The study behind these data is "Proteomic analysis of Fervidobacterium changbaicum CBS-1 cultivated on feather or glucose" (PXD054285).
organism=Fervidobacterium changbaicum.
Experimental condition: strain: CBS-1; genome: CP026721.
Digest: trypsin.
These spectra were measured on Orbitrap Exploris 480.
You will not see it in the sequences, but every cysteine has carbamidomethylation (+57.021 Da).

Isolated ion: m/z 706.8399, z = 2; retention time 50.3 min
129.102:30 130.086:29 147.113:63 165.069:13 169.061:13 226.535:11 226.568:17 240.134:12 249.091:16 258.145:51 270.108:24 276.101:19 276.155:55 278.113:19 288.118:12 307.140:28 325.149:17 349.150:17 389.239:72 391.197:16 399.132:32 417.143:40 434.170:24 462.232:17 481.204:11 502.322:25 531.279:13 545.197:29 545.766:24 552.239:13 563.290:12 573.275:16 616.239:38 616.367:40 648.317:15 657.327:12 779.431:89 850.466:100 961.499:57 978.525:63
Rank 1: EGTM[+15.9949]QAYNILEK
Confidence: 99%
Mods: oxidation on M4
Calculated monoisotopic mass: 1411.6653 Da
Precursor error: -0.1 ppm
Explained intensity: 80%
Bonds covered: 9 of 11
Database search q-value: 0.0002
Source protein: 4Fe-4S dicluster domain-containing protein (CBS1_01715, A0ABX5QUE9)
Protein positions: 490-501
Measured neutral mass: 1411.665 Da
Assigned peaks:
129.102 30 y1-H2O
130.086 29 y1-NH3
147.113 63 y1
165.069 13 ?
169.061 13 b2-H2O
226.535 11 ?
226.568 17 ?
240.134 12 ?
249.091 16 internal TM[+15.9949]
258.145 51 y2-H2O
270.108 24 b3-H2O
276.101 19 internal M[+15.9949]Q
276.155 55 y2
278.113 19 internal YN
288.118 12 b3
307.140 28 ?
325.149 17 ?
349.150 17 internal AYN
389.239 72 y3
391.197 16 internal YNI
399.132 32 ?
417.143 40 b4-H2O
434.170 24 internal GTM[+15.9949]Q
462.232 17 internal AYNI
481.204 11 ?
502.322 25 y4
531.279 13 ?
545.197 29 b5-H2O
545.766 24 ?
552.239 13 ?
563.290 12 ?
573.275 16 ?
616.239 38 b6-H2O
616.367 40 y5
648.317 15 ?
657.327 12 ?
779.431 89 y6
850.466 100 y7
961.499 57 y8-NH3
978.525 63 y8